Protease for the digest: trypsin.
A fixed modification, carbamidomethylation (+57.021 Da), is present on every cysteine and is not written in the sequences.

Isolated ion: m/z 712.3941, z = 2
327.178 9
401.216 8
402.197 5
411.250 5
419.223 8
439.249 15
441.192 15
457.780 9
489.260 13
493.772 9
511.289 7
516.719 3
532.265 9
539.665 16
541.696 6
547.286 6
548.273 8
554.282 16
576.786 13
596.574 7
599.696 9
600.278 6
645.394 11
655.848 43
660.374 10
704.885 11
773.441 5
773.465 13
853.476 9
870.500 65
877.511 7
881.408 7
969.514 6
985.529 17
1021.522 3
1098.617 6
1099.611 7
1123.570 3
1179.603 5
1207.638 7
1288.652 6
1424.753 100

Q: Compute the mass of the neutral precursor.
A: Neutral mass: 1422.774 Da; formula: (m/z − 1.00728) × 2.

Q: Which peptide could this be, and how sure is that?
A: LPDIDPLLQSNAK
Probability: 99%

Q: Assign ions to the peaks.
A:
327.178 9 n/a
401.216 8 y4-H2O
402.197 5 y4-NH3
411.250 5 n/a
419.223 8 y4
439.249 15 b4
441.192 15 n/a
457.780 9 n/a
489.260 13 n/a
493.772 9 n/a
511.289 7 n/a
516.719 3 n/a
532.265 9 n/a
539.665 16 n/a
541.696 6 n/a
547.286 6 y5
548.273 8 n/a
554.282 16 b5
576.786 13 n/a
596.574 7 n/a
599.696 9 n/a
600.278 6 n/a
645.394 11 n/a
655.848 43 y12^2+
660.374 10 y6
704.885 11 n/a
773.441 5 y7
773.465 13 n/a
853.476 9 y8-NH3
870.500 65 y8
877.511 7 b8
881.408 7 n/a
969.514 6 n/a
985.529 17 y9
1021.522 3 n/a
1098.617 6 y10
1099.611 7 y10 M+1
1123.570 3 n/a
1179.603 5 n/a
1207.638 7 n/a
1288.652 6 n/a
1424.753 100 n/a

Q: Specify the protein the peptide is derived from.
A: DEAD-box ATP-dependent RNA helicase ISE2, chloroplastic isoform X1 (LOC104217171, A0A1U7VC83, Nicotiana sylvestris), residues 1128 to 1140 (other genes whose proteins hold it: 4).

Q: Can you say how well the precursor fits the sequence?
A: Using the theoretical m/z of 712.3932, one obtains an error of +1.3 ppm.

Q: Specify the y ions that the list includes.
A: y4, y5, y6, y7, y8, y9, y10 and y12.